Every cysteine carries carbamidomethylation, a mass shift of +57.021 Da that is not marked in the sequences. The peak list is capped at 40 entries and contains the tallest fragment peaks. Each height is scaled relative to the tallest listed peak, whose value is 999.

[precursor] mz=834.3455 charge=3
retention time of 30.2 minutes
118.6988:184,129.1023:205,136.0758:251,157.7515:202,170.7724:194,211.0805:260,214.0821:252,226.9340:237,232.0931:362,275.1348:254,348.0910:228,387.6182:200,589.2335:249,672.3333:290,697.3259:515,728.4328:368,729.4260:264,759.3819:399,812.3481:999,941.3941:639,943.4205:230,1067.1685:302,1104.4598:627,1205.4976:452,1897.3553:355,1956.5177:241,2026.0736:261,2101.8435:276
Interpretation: SSGAPSNHGNDNSATYEN(deam)GGYSSAR
Assignment confidence: 0.90
Mods: deamidation on N18
Chemical formula: C99H145N33O44
Calculated mass: 2500.0123 Da
Mass error: +0.9 ppm
Explained intensity: 47%
Cleavages seen: 7 of 24
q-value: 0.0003
Source protein: DUF7725 domain-containing protein (MARPO_0021s0043, A0A2R6XDM8)
Residues: 1039-1063
Precursor neutral mass: 2500.015 Da
Order taken from the database: S1-G3, A4-P5, S6-A14, G19-R25
Peak labels:
118.6988:184 = unassigned,129.1023:205 = unassigned,136.0758:251 = imm(Y),157.7515:202 = unassigned,170.7724:194 = unassigned,211.0805:260 = unassigned,214.0821:252 = b3-H2O,226.9340:237 = unassigned,232.0931:362 = b3,275.1348:254 = unassigned,348.0910:228 = unassigned,387.6182:200 = unassigned,589.2335:249 = unassigned,672.3333:290 = unassigned,697.3259:515 = y7,728.4328:368 = unassigned,729.4260:264 = unassigned,759.3819:399 = unassigned,812.3481:999 = y8,941.3941:639 = y9,943.4205:230 = unassigned,1067.1685:302 = unassigned,1104.4598:627 = y10,1205.4976:452 = y11,1897.3553:355 = unassigned,1956.5177:241 = unassigned,2026.0736:261 = unassigned,2101.8435:276 = y20

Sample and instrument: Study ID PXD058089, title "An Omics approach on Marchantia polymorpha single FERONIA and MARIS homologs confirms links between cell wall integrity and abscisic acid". In terms of species, the sample is from Marchantia polymorpha. Recorded for this sample: run type: fraction series; material: thallus with rhizoids; pooled conditions: Tak-1, Tak-2, Mpfer-1, Mpmri-1; extract: strong cation exchange fractionation; fraction: SCX fraction 6. Cleaved with trypsin. Instrument: Q Exactive Plus; fragmentation: HCD.